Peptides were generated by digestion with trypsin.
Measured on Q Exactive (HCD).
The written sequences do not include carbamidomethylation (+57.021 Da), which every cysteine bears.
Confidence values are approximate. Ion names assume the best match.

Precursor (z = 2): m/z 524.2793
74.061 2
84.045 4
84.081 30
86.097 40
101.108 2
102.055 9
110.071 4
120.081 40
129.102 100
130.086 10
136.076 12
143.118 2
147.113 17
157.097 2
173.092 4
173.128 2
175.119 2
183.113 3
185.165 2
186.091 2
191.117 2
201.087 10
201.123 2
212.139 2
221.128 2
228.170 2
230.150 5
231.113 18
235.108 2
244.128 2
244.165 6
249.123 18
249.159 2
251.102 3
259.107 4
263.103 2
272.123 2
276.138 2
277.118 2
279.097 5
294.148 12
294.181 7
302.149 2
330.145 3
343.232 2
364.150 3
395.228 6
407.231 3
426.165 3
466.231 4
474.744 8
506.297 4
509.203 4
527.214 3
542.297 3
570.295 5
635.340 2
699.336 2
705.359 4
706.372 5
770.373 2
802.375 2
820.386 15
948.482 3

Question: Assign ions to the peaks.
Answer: 147.113: y1+; 294.181: y2+; 395.228: y3+; 542.297: y4+; 705.359: y5+; 820.386: y6+; 948.482: y7+; 474.744: y7++; 228.170: b2+; 129.102: y1-H2O+; 130.086: y1-NH3+; 802.375: y6-H2O+; 466.231: y7-NH3++; 426.165: DYF internal; 527.214: DYFT internal; 74.061: imm T; 84.081: imm K-NH3; 101.108: imm K; 120.081: imm F; 136.076: imm Y

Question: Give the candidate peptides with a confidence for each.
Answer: VKDYFTFK [confident]

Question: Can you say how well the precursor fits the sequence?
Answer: By calculation the m/z is 524.2791, which means an error of +0.3 ppm.

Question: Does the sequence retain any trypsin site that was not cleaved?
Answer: 1, C-terminal to K2.